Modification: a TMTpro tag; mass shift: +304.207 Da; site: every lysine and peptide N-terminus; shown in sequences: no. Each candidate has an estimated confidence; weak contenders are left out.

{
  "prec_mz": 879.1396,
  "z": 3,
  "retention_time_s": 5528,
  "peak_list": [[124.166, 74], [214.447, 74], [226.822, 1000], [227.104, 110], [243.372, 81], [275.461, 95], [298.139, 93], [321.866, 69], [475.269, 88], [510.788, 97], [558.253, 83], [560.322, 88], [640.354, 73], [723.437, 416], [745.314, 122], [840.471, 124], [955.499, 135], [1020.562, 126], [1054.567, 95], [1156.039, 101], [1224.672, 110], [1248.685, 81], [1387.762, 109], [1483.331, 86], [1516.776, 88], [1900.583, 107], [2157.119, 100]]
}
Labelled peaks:
640.354 y5
840.471 y7
955.499 y8
1054.567 y9
1224.672 y11
1516.776 y13
723.437 b4
1020.562 b7
1248.685 b9
298.139 int(APE)
Call: FLSAPEAVEYGLVDSILTHRN - 90%
Precursor mass error: -0.3 ppm
Intensity explained: 35%
Measured neutral mass: 2634.397 Da

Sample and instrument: Digest: trypsin. Note that the instrument was Orbitrap Fusion Lumos.